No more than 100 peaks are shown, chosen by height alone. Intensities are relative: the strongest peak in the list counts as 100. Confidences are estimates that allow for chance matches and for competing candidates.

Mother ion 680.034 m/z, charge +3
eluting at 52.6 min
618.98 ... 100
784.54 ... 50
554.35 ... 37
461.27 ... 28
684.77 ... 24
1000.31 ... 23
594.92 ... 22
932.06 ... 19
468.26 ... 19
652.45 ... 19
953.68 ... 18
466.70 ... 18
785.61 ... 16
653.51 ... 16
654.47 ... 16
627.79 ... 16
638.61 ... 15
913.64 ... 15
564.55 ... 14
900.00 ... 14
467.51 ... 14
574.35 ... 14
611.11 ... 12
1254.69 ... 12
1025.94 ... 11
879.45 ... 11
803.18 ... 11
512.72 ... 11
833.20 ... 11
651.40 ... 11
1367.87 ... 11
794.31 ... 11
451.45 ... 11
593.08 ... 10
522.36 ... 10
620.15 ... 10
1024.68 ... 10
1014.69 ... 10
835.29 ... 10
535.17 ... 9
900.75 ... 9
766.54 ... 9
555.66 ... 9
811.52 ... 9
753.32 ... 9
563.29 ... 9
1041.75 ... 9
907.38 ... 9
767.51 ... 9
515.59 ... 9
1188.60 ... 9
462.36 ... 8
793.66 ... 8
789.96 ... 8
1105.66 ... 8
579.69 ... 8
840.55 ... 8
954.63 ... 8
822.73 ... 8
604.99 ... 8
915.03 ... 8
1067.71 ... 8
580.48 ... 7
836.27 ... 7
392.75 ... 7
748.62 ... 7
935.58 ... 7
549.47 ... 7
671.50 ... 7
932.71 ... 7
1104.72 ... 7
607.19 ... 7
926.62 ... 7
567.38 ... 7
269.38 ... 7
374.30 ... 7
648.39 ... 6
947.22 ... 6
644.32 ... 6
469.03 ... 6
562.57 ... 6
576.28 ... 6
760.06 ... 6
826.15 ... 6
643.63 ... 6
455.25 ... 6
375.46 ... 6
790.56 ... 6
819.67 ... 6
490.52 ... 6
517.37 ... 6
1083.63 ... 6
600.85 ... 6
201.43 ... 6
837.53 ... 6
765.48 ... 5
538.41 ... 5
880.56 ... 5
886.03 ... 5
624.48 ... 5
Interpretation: (+304.21)-YVGESLATELPISAQR [strong]
Calculated monoisotopic mass: 2037.1049 Da; Explained intensity: 41%; Bonds covered: 14 of 15; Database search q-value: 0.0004; Precursor neutral mass: 2037.080 Da; Stretches of unproven order: A14-Q15
Fragment annotation: 374.30 y3; 392.75 y7++; 461.27 y4; 462.36 y4 iso1; 468.26 b1; 549.47 b2-H2O; 554.35 b8-H2O++; 563.29 b8++; 567.38 b2; 574.35 y5; 618.98 b9-H2O++; 624.48 b3; 627.79 b9++; 643.63 y12++; 671.50 y6; 753.32 b4; 784.54 y7; 785.61 y7 iso1; 833.20 b13++; 840.55 b5; 913.64 y8; 932.71 b15++; 935.58 b6-H2O; 953.68 b6; 954.63 b6 iso1; 1014.69 y9; 1024.68 b7; 1254.69 b9; 1367.87 b10

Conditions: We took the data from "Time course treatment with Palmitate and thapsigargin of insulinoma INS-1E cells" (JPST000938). organism=Rattus rattus. Rat INS-1E insulinoma cells were treated with palmitate or thapsigargin over a time course (0, 4, 16, 24 h) in biological duplicate, each set labelled with iTRAQ 8-plex. The study maps the beta-cell proteome response to lipotoxicity and ER stress. The protein sample was treated with trypsin for digestion. Precursors were fragmented using CID; instrument: LTQ Orbitrap Velos. Expect fragment mass errors of up to 0.5 m/z.